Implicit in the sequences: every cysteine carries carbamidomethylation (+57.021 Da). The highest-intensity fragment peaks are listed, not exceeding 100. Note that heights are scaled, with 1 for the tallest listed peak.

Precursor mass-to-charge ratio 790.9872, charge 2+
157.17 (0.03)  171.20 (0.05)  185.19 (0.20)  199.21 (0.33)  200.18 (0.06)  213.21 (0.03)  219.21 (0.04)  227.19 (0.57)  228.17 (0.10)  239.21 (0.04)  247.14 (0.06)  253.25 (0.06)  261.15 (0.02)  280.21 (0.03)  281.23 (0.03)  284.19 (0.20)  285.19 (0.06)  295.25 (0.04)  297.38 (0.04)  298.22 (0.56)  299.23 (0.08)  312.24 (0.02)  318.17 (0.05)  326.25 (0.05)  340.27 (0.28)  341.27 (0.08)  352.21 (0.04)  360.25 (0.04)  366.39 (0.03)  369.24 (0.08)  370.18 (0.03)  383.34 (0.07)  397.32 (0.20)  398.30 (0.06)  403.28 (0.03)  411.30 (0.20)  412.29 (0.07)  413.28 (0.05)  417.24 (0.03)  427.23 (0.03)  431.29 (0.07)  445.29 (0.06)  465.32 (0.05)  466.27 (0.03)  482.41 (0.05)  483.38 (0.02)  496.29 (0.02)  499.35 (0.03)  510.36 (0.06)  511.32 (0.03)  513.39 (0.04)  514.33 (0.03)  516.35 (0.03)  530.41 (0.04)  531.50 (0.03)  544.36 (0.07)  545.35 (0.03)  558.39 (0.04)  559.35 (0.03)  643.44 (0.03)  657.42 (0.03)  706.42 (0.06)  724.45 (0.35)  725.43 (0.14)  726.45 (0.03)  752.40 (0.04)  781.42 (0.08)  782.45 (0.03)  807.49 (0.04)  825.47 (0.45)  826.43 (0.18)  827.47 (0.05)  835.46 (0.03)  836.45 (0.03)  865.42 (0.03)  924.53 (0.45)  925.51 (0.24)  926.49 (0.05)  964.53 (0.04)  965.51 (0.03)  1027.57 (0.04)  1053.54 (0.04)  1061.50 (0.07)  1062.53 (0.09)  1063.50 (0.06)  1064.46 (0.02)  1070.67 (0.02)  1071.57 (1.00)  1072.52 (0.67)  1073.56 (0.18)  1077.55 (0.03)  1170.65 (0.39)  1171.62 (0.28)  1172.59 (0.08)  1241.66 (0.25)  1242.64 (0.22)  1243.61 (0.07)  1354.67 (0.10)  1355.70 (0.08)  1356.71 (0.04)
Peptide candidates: {"LLLAVFVTPLTDLR(+10)": "99%"}
Chemical formula: C69[13C]6H127N13[15N]4O19; Share of listed intensity explained: 69%; Source protein: DNA mismatch repair protein Msh2 (MSH2, P43246); Organism: Homo sapiens; Measured neutral mass: 1579.960 Da; Order taken from the database: P9-L10, T11-D12
Peak annotations: 185.19 -> y1 | 199.21 -> a2 | 227.19 -> b2 | 280.21 -> y2-H2O | 281.23 -> y2-NH3 | 298.22 -> y2 | 312.24 -> a3 | 340.27 -> b3 | 383.34 -> a4 | 411.30 -> b4 | 412.29 -> b4 isotope | 482.41 -> a5 | 496.29 -> y4-H2O | 510.36 -> b5 | 511.32 -> b5 isotope | 514.33 -> y4 | 657.42 -> b6 | 706.42 -> y6-H2O | 724.45 -> y6 | 725.43 -> y6 isotope | 807.49 -> y7-H2O | 825.47 -> y7 | 826.43 -> y7 isotope | 924.53 -> y8 | 925.51 -> y8 isotope | 1053.54 -> y9-H2O | 1071.57 -> y9 | 1072.52 -> y9 isotope | 1170.65 -> y10 | 1171.62 -> y10 isotope | 1241.66 -> y11 | 1242.64 -> y11 isotope | 1354.67 -> y12 | 1355.70 -> y12 isotope

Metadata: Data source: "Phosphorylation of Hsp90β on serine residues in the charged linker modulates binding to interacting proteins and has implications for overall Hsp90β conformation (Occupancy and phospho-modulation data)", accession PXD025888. Sample: Homo sapiens. Tandem mass spectra were obtained on Orbitrap Fusion. Fragments were measured at unit resolution, so match them within 0.5 m/z.